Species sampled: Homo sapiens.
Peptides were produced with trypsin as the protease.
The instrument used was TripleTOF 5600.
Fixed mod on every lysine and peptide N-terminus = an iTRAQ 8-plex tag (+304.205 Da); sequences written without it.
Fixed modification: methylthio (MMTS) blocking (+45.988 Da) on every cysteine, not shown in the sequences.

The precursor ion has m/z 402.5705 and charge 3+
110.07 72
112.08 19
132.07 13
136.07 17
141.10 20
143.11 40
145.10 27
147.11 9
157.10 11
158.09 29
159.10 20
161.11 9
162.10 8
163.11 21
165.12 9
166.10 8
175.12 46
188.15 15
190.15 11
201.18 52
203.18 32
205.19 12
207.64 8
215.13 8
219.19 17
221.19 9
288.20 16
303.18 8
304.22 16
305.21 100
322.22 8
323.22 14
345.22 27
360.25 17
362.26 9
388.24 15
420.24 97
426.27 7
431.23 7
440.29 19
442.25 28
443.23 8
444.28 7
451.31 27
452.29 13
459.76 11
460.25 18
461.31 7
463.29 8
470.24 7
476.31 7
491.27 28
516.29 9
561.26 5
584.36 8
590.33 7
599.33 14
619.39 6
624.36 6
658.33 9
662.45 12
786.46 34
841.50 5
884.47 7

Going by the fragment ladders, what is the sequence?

Precursor neutral mass is 1204.690 Da (m/z 402.5705, charge state 3+).

The y series is read from the C-terminus and starts from water plus a proton (19.018):
y1 175.12: +156.10 = R
y2 288.20: +113.08 = L/I
y3 345.22: +57.02 = G
y4 460.25: +115.03 = D
y? 786.46: +326.21 = an unresolved gap
Gap between the last y ion and the whole peptide (MH+): 419.24 = D with the terminal +304.21

b ions: N-terminus first, starting mass one proton (1.007):
b1 420.24: +419.23 = D with the terminal +304.21
b2 491.27: +71.03 = A

Given the precursor mass, the b ion at 491.27 and the y ion at 460.25 break bonds that are 255.18 apart: a mass that would fit R + V

So far the sequence reads DA(255.18 Da)DGLR, with masses in place of the unread parts. Leu and Ile weigh the same, so both are written L.

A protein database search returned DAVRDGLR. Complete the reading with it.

The gap of 255.18 is VR, calculated 255.170.
Total: 1204.683 Da calculated, 1204.690 Da from the precursor.

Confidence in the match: firm
Annotated peaks: 158.09 [y1-NH3]; 175.12 [y1]; 288.20 [y2]; 345.22 [y3]; 420.24 [b1]; 431.23 [b5^2+]; 442.25 [y4-H2O]; 443.23 [y4-NH3]; 459.76 [b6^2+]; 460.25 [y4]; 463.29 [a2]; 491.27 [b2]; 516.29 [b7^2+]; 599.33 [y5-NH3]; 786.46 [y7]